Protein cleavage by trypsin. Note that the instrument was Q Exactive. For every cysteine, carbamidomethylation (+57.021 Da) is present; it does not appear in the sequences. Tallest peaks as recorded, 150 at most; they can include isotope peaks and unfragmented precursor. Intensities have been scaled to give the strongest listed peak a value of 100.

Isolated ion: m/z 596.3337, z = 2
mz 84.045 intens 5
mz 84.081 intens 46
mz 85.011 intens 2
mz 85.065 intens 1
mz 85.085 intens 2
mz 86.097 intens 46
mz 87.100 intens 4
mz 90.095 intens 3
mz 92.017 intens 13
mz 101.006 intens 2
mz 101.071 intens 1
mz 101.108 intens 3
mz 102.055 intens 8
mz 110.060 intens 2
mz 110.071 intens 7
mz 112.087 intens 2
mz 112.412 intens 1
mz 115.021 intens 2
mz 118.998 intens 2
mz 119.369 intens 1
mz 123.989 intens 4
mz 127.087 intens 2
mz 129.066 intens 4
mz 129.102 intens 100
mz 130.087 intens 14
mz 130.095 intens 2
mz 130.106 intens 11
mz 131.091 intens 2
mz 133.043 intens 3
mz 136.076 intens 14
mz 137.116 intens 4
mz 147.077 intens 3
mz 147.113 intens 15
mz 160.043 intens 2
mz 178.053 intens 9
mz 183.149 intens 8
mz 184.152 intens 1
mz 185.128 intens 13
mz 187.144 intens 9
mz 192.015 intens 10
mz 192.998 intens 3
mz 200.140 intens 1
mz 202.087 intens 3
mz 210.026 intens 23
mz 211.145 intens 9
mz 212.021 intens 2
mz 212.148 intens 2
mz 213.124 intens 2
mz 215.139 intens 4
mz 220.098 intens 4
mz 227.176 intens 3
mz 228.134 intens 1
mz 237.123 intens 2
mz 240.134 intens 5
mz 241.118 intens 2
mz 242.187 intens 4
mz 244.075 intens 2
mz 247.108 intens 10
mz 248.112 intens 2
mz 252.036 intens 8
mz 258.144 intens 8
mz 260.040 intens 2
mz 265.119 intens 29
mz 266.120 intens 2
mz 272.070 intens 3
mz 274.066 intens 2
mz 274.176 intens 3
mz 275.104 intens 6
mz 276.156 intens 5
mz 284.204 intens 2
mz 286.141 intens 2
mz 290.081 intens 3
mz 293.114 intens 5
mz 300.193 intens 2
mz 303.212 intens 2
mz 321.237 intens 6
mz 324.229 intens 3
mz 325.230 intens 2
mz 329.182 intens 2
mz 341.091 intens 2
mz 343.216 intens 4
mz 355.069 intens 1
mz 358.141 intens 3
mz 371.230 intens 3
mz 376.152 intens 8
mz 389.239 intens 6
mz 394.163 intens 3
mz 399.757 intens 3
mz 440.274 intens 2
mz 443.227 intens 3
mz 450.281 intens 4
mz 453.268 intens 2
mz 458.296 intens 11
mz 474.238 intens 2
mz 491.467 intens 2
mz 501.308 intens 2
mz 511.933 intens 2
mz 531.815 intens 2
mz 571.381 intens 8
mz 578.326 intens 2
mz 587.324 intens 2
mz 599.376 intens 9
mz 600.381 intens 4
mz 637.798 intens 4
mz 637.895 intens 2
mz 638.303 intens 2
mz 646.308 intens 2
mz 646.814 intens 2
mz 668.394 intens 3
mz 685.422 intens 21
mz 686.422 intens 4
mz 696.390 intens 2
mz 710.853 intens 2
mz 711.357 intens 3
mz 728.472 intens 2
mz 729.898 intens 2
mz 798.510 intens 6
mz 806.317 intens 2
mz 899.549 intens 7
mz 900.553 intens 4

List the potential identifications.
1) EYTINIHK(+8.01)R(+10.01) (prob. 99%)

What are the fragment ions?
86.097 -> imm(L/I); 265.119 -> a2; 685.422 -> y5; 136.076 -> imm(Y); 185.128 -> y1; 458.296 -> y3; 571.381 -> y4; 376.152 -> b3-H2O; 102.055 -> a1; 899.549 -> y7; 110.071 -> imm(H); 321.237 -> y2; 798.510 -> y6; 275.104 -> b2-H2O; 293.114 -> b2; 84.045 -> imm(E-H2O); 87.100 -> imm(L/I) isotope; 450.281 -> y7++; 343.216 -> y5++; 686.422 -> y5 isotope; 900.553 -> y7 isotope; 394.163 -> b3; 668.394 -> y5-NH3; 399.757 -> y6++; 587.324 -> prec-H2O++; 266.120 -> a2 isotope; 329.182 -> internal-TIN; 531.815 -> y8++